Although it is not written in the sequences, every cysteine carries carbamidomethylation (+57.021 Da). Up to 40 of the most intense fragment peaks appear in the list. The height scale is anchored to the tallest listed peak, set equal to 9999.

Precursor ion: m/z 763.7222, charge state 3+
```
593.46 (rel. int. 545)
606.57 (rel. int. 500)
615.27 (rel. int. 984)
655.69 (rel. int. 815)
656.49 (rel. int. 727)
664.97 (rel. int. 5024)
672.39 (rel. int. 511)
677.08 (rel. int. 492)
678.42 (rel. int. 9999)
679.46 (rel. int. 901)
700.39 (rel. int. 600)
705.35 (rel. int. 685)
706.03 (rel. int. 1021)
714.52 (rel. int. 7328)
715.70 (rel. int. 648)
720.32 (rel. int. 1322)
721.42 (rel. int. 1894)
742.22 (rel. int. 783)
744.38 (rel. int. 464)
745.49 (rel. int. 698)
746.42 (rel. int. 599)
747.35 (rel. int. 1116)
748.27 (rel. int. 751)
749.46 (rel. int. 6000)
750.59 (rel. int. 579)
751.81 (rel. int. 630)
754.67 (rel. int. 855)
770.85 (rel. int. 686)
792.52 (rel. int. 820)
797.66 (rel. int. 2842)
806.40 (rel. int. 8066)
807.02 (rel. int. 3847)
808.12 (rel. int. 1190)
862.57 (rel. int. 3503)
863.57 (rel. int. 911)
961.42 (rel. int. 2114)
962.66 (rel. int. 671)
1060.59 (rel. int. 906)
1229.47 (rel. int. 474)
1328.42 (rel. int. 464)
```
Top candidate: SGYQQAASEHGLVVIAPDTSPR(+6)
Certainty: fairly high, 90%
Other contenders: n/a
Modified residues: a heavy SILAC label on R22 | Calculated mass: 2288.1493 Da | Share of listed intensity explained: 70% | Bonds covered: 6 of 21 | From protein: S-formylglutathione hydrolase (Esd, Q9R0P3) | Residues the ladder does not order: S1-A7, S8-L12, P17-R22
Peaks accounted for:
678.42 → y6
749.46 → y7
862.57 → y8
961.42 → y9
1060.59 → y10
792.52 → y15²⁺
1229.47 → b12
615.27 → b12²⁺
664.97 → b13²⁺
714.52 → b14²⁺
770.85 → b15²⁺
806.40 → b16²⁺
705.35 → b14-H2O²⁺
797.66 → b16-H2O²⁺
679.46 → y6 isotope
750.59 → y7 isotope

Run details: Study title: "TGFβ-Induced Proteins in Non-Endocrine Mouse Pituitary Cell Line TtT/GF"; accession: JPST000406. Sample species: Mus musculus. Sample conditions: strain: TtT/GF; material: cultured cells; silac mix: vehicle (light) and TGFβ (heavy); fraction: fraction 11. Proteolytic enzyme: trypsin. Acquisition was done on LTQ Orbitrap. The fragment scans are low resolution (about ±0.5 m/z).